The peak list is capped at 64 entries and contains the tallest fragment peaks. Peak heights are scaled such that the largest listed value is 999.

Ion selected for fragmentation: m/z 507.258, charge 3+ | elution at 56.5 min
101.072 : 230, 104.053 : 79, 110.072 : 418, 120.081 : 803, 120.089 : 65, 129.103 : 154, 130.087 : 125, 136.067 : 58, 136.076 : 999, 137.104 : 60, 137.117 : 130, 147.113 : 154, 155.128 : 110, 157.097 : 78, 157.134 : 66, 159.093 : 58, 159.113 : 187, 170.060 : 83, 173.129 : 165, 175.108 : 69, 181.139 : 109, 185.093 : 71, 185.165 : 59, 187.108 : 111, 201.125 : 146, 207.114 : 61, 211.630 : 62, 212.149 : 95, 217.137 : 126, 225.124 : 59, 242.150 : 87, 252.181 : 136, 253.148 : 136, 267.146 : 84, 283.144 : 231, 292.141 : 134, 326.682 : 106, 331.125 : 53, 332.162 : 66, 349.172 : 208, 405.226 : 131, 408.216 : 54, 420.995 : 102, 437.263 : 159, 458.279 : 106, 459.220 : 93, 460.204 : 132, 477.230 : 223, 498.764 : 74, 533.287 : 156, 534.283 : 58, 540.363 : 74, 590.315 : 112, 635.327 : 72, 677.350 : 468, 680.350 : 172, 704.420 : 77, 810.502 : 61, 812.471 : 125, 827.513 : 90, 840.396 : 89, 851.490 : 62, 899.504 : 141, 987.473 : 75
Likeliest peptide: PGHLQFYSLQSDK
Reliability: confident
PTMs: none | Monoisotopic mass: 1518.7467 Da | Intensity explained: 60% | Source protein: WD repeat-containing protein 75 (WDR75, Q8IWA0) | Species: Homo sapiens | Neutral mass: 1518.752 Da | Order not shown by the fragments: P1-H3, S11-D12
What each peak is: y(1)+ (147.113), y(3)+ (349.172), y(4)+ (477.230), y(5)+ (590.315), y(6)+ (677.350), y(7)+ (840.396), y(8)+ (987.473), b(3)+ (292.141), b(4)+ (405.226), b(5)+ (533.287), b(5)++ (267.146), b(6)+ (680.350), y(1)-H2O+ (129.103), y(1)-NH3+ (130.087), y(4)-H2O+ (459.220), y(4)-NH3+ (460.204), b(6)-NH3++ (332.162), int(SL-CO) (173.129), int(SL) (201.125), int(LQ) (242.150), int(QSD) (331.125), Q immonium (101.072), H immonium (110.072), F immonium (120.081), Y immonium (136.076)

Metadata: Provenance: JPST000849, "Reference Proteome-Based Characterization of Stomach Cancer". The biological source of the sample is Homo sapiens. Digestion: trypsin. These are HCD spectra acquired on Q Exactive.